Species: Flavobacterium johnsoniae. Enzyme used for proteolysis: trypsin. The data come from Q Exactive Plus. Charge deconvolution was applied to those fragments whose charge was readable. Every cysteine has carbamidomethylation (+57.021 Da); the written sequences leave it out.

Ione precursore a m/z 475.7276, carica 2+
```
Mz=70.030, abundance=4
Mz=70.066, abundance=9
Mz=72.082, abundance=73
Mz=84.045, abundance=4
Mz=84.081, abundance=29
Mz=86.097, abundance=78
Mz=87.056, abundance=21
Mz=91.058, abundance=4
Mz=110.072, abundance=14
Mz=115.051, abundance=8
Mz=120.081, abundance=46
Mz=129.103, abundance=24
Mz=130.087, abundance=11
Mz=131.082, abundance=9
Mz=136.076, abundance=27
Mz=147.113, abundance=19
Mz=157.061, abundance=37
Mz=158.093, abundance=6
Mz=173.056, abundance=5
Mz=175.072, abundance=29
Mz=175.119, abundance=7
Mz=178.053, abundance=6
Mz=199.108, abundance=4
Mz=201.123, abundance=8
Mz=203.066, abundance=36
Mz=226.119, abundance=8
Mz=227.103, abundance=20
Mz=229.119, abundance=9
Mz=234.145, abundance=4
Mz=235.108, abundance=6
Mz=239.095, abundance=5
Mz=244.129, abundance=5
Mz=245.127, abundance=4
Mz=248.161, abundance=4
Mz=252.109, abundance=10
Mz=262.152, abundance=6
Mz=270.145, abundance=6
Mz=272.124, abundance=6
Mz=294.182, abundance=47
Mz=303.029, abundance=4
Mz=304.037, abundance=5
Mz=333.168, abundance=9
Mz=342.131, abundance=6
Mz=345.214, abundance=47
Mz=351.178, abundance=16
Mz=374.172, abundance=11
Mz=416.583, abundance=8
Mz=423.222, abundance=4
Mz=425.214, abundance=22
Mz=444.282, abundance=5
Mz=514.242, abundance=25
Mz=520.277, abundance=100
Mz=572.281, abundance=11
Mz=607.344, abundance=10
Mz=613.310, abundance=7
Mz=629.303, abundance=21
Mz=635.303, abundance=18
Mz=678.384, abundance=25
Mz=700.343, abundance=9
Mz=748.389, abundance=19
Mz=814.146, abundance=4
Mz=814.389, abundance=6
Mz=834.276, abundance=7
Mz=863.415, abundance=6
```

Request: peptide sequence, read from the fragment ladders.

Converting the precursor at m/z 475.7276 (2+) to neutral mass gives 949.441 Da.

y series, reading in from the C-terminus, initial value water plus a proton (19.018):
y1 147.113: +128.095 = K
y2 294.182: +147.069 = F
y3 423.222: +129.040 = E
y4 520.277: +97.055 = P
y5 635.303: +115.026 = D
y6 748.389: +113.086 = L/I
y7 863.415: +115.026 = D
Step from the last y ion to MH+: 87.03 = S

The spectrum matches SDLDPEFK, whose calculated mass is 949.439 Da. Telling L from I takes more than these masses.

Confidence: 99%
Peak labels: {"Imm-P": 70.07, "Imm-E-H2O": 84.05, "Imm-K-NH3": 84.08, "Imm-L/I": 86.10, "Imm-F": 120.08, "y1-H2O": 129.10, "y1-NH3": 130.09, "y1": 147.11, "a2": 175.07, "b2": 203.07, "y2": 294.18, "int. DPE": 342.13, "int. PEF": 374.17, "y3": 423.22, "y4": 520.28, "y5": 635.30, "y6": 748.39, "y7": 863.42}